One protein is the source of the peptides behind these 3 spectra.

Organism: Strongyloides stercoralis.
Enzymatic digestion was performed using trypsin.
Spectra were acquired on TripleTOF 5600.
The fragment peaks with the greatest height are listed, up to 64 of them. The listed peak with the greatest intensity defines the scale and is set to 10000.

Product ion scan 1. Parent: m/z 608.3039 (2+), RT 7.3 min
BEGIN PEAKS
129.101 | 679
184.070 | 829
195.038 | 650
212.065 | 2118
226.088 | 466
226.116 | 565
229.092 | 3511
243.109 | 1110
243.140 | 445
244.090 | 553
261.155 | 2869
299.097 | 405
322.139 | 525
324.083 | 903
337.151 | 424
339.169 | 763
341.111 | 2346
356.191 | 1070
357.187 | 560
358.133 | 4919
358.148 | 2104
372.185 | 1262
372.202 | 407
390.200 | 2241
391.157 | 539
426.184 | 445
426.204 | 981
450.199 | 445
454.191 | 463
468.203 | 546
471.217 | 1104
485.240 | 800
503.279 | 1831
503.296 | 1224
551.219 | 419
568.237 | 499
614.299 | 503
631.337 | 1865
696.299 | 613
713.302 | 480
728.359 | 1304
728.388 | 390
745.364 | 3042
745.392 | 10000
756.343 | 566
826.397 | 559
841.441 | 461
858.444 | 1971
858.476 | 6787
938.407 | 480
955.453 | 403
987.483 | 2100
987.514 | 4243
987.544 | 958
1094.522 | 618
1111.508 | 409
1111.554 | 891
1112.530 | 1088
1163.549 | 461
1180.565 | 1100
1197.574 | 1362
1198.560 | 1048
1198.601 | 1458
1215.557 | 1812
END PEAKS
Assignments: 261.155: y2 | 390.200: y3 | 503.279: y4 | 631.337: y5 | 745.392: y6 | 858.476: y7 | 987.514: y8 | 229.092: b2 | 358.133: b3 | 471.217: b4 | 826.397: b7 | 955.453: b8 | 129.101: y1-H2O | 372.185: y3-H2O | 728.359: y6-NH3 | 841.441: y7-NH3 | 212.065: b2-NH3 | 341.111: b3-NH3 | 454.191: b4-NH3 | 568.237: b5-NH3 | 696.299: b6-NH3 | 938.407: b8-NH3 | 243.109: internal NQ | 244.090: internal NE | 356.191: internal INQ
Candidate peptides: {"NNEINQLENK": 0.99}

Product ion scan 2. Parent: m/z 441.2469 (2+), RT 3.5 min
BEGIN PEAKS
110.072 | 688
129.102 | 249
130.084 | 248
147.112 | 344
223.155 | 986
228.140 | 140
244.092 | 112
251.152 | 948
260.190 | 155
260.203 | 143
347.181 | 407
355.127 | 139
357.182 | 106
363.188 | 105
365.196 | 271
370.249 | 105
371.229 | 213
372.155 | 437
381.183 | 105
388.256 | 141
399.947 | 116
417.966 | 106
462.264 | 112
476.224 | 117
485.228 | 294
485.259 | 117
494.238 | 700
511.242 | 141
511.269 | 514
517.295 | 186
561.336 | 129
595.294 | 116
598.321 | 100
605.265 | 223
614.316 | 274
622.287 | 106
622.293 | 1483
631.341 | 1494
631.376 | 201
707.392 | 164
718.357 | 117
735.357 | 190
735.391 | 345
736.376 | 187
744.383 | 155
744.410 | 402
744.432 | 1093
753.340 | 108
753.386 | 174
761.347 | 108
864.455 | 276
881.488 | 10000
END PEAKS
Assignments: 147.112: y1 | 388.256: y3 | 517.295: y4 | 631.341: y5 | 744.432: y6 | 251.152: b2 | 365.196: b3 | 494.238: b4 | 622.293: b5 | 735.391: b6 | 129.102: y1-H2O | 130.084: y1-NH3 | 370.249: y3-H2O | 371.229: y3-NH3 | 614.316: y5-NH3 | 347.181: b3-H2O | 476.224: b4-H2O | 605.265: b5-NH3 | 718.357: b6-NH3 | 223.155: a2 | 881.488: parent | 372.155: internal NEQ | 110.072: Imm-H
Candidate peptides: {"HLNEQIK": 0.99}

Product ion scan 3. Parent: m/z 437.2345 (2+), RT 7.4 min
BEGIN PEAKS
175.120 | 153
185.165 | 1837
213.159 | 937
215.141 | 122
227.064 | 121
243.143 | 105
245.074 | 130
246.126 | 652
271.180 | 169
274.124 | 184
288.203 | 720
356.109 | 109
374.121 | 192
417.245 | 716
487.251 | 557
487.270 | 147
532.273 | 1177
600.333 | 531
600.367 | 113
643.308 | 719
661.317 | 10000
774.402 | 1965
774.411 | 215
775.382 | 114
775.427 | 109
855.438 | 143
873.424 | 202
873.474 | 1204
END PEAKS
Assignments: 175.120: y1 | 288.203: y2 | 417.245: y3 | 532.273: y4 | 661.317: y5 | 774.402: y6 | 213.159: b2 | 271.180: y2-NH3 | 643.308: y5-H2O | 185.165: a2 | 873.474: parent | 356.109: internal EDE-H2O | 374.121: internal EDE
Candidate peptides: {"VIEDELR": 0.90}

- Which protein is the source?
  Major antigen (A0A0K0ES28).